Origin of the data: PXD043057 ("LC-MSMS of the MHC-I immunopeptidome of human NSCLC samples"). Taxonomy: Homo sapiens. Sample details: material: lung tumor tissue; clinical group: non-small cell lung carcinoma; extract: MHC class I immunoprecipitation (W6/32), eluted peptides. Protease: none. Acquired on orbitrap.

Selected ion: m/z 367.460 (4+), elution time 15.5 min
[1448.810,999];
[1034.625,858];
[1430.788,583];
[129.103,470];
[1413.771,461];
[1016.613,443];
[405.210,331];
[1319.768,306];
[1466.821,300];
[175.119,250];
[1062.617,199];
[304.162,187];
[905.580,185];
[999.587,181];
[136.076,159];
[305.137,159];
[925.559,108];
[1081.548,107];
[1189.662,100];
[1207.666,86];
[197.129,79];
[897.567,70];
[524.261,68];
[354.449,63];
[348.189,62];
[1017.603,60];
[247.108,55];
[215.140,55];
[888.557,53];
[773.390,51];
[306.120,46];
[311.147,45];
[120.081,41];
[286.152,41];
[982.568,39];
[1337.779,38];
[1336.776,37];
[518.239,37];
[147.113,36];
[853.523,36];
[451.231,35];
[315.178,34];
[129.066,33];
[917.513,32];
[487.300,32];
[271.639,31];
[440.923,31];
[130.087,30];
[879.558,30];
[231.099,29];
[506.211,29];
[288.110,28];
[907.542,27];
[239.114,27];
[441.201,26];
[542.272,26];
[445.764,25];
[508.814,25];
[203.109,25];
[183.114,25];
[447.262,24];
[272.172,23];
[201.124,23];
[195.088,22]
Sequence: EIRKRLEHTER (0.99)
Modified residues: none; Calculated monoisotopic mass: 1465.8114 Da; Backbone bonds with an ion: 5 of 10; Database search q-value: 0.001; Protein match: Ribonucleoprotein PTB-binding 1 (RAVER1, Q8IY67); Protein's organism: Homo sapiens
Peak assignments:
[1448.810,999] [?];
[1034.625,858] [a8];
[1430.788,583] [?];
[129.103,470] [?];
[1413.771,461] [?];
[1016.613,443] [?];
[405.210,331] [y3];
[1319.768,306] [y10-H2O];
[1466.821,300] [parent];
[175.119,250] [y1];
[1062.617,199] [b8];
[304.162,187] [y2];
[905.580,185] [?];
[999.587,181] [?];
[136.076,159] [?];
[305.137,159] [?];
[925.559,108] [b7];
[1081.548,107] [?];
[1189.662,100] [?];
[1207.666,86] [y9-NH3];
[197.129,79] [?];
[897.567,70] [a7];
[524.261,68] [y4-H2O];
[354.449,63] [?];
[348.189,62] [?];
[1017.603,60] [?];
[247.108,55] [?];
[215.140,55] [a2];
[888.557,53] [?];
[773.390,51] [?];
[306.120,46] [?];
[311.147,45] [?];
[120.081,41] [?];
[286.152,41] [y2-H2O];
[982.568,39] [?];
[1337.779,38] [y10];
[1336.776,37] [?];
[518.239,37] [?];
[147.113,36] [?];
[853.523,36] [?];
[451.231,35] [?];
[315.178,34] [?];
[129.066,33] [?];
[917.513,32] [?];
[487.300,32] [?];
[271.639,31] [y4++];
[440.923,31] [?];
[130.087,30] [?];
[879.558,30] [?];
[231.099,29] [?];
[506.211,29] [?];
[288.110,28] [?];
[907.542,27] [b7-H2O];
[239.114,27] [?];
[441.201,26] [?];
[542.272,26] [y4];
[445.764,25] [?];
[508.814,25] [?];
[203.109,25] [y3++];
[183.114,25] [?];
[447.262,24] [?];
[272.172,23] [?];
[201.124,23] [?];
[195.088,22] [?]